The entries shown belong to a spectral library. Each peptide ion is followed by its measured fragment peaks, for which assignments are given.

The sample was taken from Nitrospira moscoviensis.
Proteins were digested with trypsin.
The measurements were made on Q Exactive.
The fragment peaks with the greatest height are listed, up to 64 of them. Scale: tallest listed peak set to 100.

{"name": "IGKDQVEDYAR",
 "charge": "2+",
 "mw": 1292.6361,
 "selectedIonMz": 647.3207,
 "x": [96.94,101.07,102.06,110.33,112.09,115.09,117.58,120.08,129.10,130.09,133.09,136.08,141.30,143.08,147.11,153.05,157.06,172.14,175.12,186.12,199.18,200.10,201.09,212.10,212.12,222.01,222.03,222.18,226.12,231.11,244.13,272.12,292.13,295.33,301.01,301.15,343.16,386.74,409.22,414.23,502.27,524.24,562.27,562.76,570.36,585.28,590.78,603.32,653.28,674.35,752.35,761.38,836.16,858.39,863.38,876.40,880.41,995.44,996.43,1023.45,1180.53],
 "height": [11,6,17,5,7,23,7,10,100,20,6,48,5,32,20,6,9,6,29,51,13,9,9,8,6,8,10,7,7,7,9,14,6,6,8,7,7,8,33,8,14,11,11,9,10,8,19,16,31,11,21,17,10,9,8,21,17,59,24,18,7],
 "ion": ["","imm(Q)","imm(E)","","imm(R-NH3)","","","","","","","imm(Y)","","","","","","","y1","","","","","","","","","","","","","","","","","int GKD","int DQV","","y3","b4","","y4","y9(2+)","","","","y10(2+)","","y5","","y6","","","","y7-NH3","","y7","y8","","",""]}
Reliability: 0.99

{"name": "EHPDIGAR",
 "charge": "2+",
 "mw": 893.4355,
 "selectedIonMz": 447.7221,
 "x": [70.07,72.08,72.47,73.05,84.04,84.08,86.10,91.06,92.06,93.05,98.98,102.05,110.07,112.09,115.09,129.10,130.09,147.11,149.02,156.08,158.09,166.06,167.05,168.05,169.05,175.12,176.08,185.09,186.12,194.09,204.08,204.13,208.95,213.09,221.10,223.06,225.04,239.11,249.10,250.08,267.11,286.15,301.15,303.17,314.67,315.17,319.16,326.17,333.17,344.97,359.03,361.02,374.19,383.20,398.24,399.23,416.26,426.23,429.24,438.71,454.23,531.28,611.31,628.34],
 "height": [19,3,5,5,3,10,8,23,2,3,4,2,41,4,5,12,3,5,9,12,6,24,10,2,3,23,18,3,4,8,12,18,3,14,87,14,9,17,89,25,64,4,3,8,9,4,10,4,2,2,14,33,5,7,2,3,84,3,3,4,3,10,6,100],
 "ion": ["imm(P)","","","","imm(E-H2O)","","imm(L/I)","","","","","a1","imm(H)","imm(R-NH3)","","","","","","","y1-NH3","","","","","y1","","int PD-CO","","","","","","int PD","","","","a2","b2-H2O","","b2","y3-NH3","","y3","y6(2+)","","","int PDI","","","","","y7-H2O(2+)","y7(2+)","","y4-NH3","y4","","","precursor-H2O(2+)","int PDIGA","y5","y6-NH3","y6"]}
Reliability: 0.99